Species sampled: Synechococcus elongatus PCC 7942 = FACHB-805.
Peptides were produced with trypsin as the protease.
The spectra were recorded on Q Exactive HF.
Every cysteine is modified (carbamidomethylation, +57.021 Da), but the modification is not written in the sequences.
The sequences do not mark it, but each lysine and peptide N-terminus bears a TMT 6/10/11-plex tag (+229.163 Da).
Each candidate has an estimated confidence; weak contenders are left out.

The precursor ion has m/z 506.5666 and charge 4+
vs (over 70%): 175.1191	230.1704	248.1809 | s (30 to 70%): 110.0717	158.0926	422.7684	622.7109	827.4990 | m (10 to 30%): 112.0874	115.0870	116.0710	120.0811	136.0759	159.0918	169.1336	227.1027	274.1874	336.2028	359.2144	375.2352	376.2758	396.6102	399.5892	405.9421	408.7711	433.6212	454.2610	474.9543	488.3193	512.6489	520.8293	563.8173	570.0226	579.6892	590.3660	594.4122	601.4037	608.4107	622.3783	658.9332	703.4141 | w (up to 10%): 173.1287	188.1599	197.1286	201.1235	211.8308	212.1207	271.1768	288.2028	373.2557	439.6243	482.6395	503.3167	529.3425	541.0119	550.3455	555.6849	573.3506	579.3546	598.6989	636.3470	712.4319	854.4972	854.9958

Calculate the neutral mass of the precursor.
M = (m/z − 1.00728) × 4 = 2022.237 Da.

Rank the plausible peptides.
#1 EQKPVRPELISLR, probability 0.99

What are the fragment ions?
175.12	y1
230.17	tag ion
422.77	b3^2+
827.50	y7
158.09	y1-NH3
590.37	y10^2+
601.40	y5
474.95	b8^3+
112.09	imm R-NH3
488.32	y4
375.24	y3
579.69	b11^3+ 13C
703.41	b8-NH3^2+
359.21	b1
399.59	b6^3+
512.65	b9^3+
520.83	b5^2+
555.68	y12^3+
271.18	y2-NH3
288.20	y2
579.35	b11^3+
712.43	y6-H2O
550.35	b10^3+

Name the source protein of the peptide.
Translation initiation factor IF-2 (infB, Q31LL9), residues 432 to 444; the same sequence is also encoded elsewhere (other genes: 1).